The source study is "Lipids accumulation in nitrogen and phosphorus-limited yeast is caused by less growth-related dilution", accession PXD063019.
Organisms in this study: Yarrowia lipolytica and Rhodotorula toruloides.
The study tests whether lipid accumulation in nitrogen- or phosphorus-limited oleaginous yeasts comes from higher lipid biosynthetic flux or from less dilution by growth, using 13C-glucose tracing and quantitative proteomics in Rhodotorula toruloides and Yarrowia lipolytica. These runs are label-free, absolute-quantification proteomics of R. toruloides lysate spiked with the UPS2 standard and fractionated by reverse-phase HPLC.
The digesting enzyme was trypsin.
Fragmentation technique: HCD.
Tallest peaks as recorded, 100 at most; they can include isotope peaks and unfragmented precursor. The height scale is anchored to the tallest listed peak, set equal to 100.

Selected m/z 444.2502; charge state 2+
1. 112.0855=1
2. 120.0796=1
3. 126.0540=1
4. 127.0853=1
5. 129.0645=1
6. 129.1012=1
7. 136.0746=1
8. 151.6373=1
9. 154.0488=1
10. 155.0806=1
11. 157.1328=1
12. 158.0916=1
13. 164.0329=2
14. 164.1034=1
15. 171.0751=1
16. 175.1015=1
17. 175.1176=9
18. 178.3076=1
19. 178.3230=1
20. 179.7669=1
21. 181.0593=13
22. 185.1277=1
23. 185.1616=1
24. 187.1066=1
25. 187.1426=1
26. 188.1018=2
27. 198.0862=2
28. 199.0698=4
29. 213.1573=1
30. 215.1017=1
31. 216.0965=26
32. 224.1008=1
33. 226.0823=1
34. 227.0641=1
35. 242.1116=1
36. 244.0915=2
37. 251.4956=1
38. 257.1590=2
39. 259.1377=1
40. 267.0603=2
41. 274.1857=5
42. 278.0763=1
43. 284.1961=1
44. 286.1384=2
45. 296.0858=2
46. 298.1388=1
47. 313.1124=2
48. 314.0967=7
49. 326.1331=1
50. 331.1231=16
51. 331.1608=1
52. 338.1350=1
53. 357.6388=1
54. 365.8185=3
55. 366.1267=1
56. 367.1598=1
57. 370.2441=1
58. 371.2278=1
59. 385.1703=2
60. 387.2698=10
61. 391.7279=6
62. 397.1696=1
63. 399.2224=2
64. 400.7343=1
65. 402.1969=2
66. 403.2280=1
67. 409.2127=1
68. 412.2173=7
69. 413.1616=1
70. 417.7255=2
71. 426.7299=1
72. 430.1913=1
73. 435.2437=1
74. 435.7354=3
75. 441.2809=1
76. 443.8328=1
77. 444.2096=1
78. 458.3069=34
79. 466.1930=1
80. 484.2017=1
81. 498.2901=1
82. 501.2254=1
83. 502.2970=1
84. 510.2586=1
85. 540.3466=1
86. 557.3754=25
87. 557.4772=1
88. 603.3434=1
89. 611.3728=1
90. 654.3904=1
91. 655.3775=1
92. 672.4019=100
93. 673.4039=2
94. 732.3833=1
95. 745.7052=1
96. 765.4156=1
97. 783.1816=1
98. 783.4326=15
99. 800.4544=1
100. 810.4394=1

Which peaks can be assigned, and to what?
175.1176 -> y1+, 274.1857 -> y2+, 387.2698 -> y3+, 458.3069 -> y4+, 557.3754 -> y5+, 672.4019 -> y6+, 800.4544 -> y7+, 400.7343 -> y7++, 216.0965 -> b2+, 331.1231 -> b3+, 430.1913 -> b4+, 501.2254 -> b5+, 158.0916 -> y1-NH3+, 257.1590 -> y2-NH3+, 370.2441 -> y3-NH3+, 441.2809 -> y4-NH3+, 540.3466 -> y5-NH3+, 654.3904 -> y6-H2O+, 655.3775 -> y6-NH3+, 783.4326 -> y7-NH3+, 391.7279 -> y7-H2O++, 198.0862 -> b2-H2O+, 199.0698 -> b2-NH3+, 313.1124 -> b3-H2O+, 314.0967 -> b3-NH3+, 413.1616 -> b4-NH3+, 484.2017 -> b5-NH3+, 188.1018 -> a2+, 402.1969 -> a4+, 435.2437 -> precursor-H2O++, 435.7354 -> precursor-NH3++, 157.1328 -> int(AL-CO), 185.1277 -> int(AL), 187.1066 -> int(DV-CO), 213.1573 -> int(LV), 215.1017 -> int(DV), 244.0915 -> int(QD), 284.1961 -> int(VAL), 286.1384 -> int(DVA), 399.2224 -> int(DVAL), 112.0855 -> immonium R-NH3, 673.4039 -> y6+ iso1

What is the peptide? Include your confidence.
  SQDVALVR, probability 0.99

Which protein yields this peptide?
Pyridoxal phosphate phosphatase PHOSPHO2 (Rt10032_c04g1740, A0A511KBH6, Rhodotorula toruloides), residues 227 to 234 (shared; other genes: 3).

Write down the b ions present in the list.
b2, b3, b4 and b5.

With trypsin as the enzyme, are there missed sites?
None present.